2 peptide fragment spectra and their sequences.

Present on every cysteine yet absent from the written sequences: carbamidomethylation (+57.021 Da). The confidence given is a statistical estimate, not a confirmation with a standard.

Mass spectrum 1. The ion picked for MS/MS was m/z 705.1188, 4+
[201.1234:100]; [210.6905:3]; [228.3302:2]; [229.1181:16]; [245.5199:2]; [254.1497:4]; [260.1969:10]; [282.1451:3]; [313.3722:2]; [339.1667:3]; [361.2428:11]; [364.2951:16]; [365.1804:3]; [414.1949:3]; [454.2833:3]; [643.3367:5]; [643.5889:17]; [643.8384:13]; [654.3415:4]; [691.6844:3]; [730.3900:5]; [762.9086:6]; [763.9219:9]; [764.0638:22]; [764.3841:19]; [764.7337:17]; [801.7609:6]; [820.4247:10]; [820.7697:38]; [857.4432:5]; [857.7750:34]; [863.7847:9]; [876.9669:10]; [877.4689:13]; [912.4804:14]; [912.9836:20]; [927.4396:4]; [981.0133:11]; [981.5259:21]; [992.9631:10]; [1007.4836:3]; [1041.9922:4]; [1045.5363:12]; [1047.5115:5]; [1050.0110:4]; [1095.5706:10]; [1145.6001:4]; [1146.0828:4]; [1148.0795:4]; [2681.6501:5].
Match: DLQGLTVEHAIDSFREGETMILTLK as its M+1 isotope
Confidence in the match: 0.90
Also possible: nothing close
Matched peaks:
260.1969 → y2+
361.2428 → y3+
762.9086 → y13++
820.4247 → y14++
876.9669 → y15++
912.4804 → y16++
981.0133 → y17++
654.3415 → y17+++
1045.5363 → y18++
730.3900 → y19+++
1145.6001 → y20++
764.0638 → y20+++
801.7609 → y21+++
820.7697 → y22+++
229.1181 → b2+
414.1949 → b4+
1050.0110 → b19++
339.1667 → b3-H2O+
1047.5115 → b10-NH3+
201.1234 → a2+
877.4689 → y15++ 13C
912.9836 → y16++ 13C

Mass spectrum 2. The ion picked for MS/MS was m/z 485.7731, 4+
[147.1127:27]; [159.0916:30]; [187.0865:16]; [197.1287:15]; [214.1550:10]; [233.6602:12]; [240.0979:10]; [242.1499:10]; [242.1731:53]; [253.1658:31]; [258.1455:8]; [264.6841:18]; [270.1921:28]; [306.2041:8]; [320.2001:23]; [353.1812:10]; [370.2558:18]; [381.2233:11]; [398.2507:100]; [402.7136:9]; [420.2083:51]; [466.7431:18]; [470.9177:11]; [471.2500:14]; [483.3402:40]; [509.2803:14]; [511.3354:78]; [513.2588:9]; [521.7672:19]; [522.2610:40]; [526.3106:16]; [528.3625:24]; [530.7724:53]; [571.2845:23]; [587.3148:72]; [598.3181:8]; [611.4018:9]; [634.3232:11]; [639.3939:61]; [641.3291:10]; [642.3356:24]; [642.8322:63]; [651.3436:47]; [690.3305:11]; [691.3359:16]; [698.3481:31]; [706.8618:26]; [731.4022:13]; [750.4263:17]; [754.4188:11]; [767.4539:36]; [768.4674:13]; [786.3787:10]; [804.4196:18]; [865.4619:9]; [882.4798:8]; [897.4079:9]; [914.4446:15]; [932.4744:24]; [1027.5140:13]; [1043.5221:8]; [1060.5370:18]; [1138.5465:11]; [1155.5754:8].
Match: LRQLQQLQQLRDSGEK
Confidence in the match: 0.99
Also possible: nothing close
Matched peaks:
147.1127 → y1+
420.2083 → y4+
691.3359 → y6+
804.4196 → y7+
402.7136 → y7++
932.4744 → y8+
466.7431 → y8++
1060.5370 → y9+
530.7724 → y9++
587.3148 → y10++
651.3436 → y11++
270.1921 → b2+
398.2507 → b3+
511.3354 → b4+
639.3939 → b5+
320.2001 → b5++
767.4539 → b6+
258.1455 → y2-H2O+
521.7672 → y9-H2O++
522.2610 → y9-NH3++
642.3356 → y11-H2O++
642.8322 → y11-NH3++
706.8618 → y12-NH3++
253.1658 → b2-NH3+
381.2233 → b3-NH3+
750.4263 → b6-NH3+
370.2558 → a3+
483.3402 → a4+
611.4018 → a5+
214.1550 → internal QL-CO
242.1499 → internal QL
526.3106 → internal RQLQ

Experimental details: Sample source (organism): Homo sapiens. Experimental condition: strain: U2OS; treatment: hydroxyurea; time: 2 h; extract: His10-SUMO-2 conjugate purification (denaturing). Cleavage enzyme: trypsin. Fragmentation technique: HCD.